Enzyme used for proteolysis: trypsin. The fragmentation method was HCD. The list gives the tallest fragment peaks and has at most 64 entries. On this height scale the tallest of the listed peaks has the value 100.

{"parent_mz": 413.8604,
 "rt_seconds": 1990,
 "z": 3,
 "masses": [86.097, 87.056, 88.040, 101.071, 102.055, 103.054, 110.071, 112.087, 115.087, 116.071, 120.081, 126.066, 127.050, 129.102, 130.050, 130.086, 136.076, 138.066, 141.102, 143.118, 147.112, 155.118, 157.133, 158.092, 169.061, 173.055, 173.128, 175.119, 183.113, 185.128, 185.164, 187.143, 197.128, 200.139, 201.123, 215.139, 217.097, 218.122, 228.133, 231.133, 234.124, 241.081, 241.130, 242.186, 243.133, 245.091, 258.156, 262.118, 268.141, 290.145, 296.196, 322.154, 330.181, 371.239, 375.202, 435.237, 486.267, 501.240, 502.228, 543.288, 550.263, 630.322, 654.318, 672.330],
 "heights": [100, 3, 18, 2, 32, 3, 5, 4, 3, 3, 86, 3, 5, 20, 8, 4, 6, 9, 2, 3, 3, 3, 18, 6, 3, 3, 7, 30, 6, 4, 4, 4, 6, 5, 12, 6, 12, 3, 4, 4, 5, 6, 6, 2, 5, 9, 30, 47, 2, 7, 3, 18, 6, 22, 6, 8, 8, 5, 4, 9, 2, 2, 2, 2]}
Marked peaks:
175.119  y1
322.154  y2
435.237  y3
218.122  y3++
550.263  y4
262.118  b2
375.202  b3
158.092  y1-NH3
258.156  y2-CH4SO
371.239  y3-CH4SO
486.267  y4-CH4SO
543.288  y5-CH4SO
672.330  y6-CH4SO
245.091  b2-NH3
234.124  a2
173.055  internal GD
200.139  internal NL-CO
215.139  internal LE-CO
228.133  internal NL
243.133  internal LE
86.097  Imm-L/I
87.056  Imm-N
88.040  Imm-D
102.055  Imm-E
112.087  Imm-R-NH3
120.081  Imm-F
Match: FNLEEGDIM(ox)R (confidence 99%)
PTMs: oxidation on M9; Chemical formula: C52H82N14O19S; Calculated monoisotopic mass: 1238.5601 Da; Mass error: -0.6 ppm; Explained intensity: 70%; Bonds covered: 6 of 9; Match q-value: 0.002; Neutral mass: 1238.559 Da; Order not shown by the fragments: F1-N2, E4-G6